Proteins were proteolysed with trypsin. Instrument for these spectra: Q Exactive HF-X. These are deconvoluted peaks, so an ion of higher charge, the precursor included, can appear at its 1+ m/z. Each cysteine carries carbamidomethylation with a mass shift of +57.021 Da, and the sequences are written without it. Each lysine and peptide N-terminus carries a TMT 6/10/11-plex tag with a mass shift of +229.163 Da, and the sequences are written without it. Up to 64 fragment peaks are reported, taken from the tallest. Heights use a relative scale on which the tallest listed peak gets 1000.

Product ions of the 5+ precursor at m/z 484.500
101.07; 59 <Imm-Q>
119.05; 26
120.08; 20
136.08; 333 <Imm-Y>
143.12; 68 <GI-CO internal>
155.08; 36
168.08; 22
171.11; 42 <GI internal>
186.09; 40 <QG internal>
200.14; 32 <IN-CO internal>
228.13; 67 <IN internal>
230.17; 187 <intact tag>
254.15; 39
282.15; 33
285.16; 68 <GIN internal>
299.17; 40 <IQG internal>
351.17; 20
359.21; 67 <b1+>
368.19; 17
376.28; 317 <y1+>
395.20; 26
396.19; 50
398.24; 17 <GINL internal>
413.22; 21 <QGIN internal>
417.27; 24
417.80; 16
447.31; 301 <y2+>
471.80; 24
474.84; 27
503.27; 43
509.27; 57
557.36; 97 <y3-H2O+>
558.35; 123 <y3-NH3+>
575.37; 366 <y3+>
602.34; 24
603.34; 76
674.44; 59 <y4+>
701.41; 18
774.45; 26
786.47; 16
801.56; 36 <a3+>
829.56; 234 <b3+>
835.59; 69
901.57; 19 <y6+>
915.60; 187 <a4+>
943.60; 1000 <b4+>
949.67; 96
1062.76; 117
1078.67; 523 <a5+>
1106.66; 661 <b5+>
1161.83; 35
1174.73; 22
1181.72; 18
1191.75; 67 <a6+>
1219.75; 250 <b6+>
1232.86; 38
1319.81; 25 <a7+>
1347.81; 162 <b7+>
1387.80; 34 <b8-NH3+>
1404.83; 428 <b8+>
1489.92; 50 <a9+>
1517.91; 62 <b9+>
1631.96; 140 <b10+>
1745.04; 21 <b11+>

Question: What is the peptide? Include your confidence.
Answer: EIKNYIQGINLVQAK
Posterior probability: 99%
Other contenders: none found

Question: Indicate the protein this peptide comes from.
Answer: Large ribosomal subunit protein bL12m (MRPL12, P52815), residues 148 to 162.

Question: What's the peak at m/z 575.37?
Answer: The peak at m/z 575.37 is y3+: the last 3 residues (QAK), charge 1+.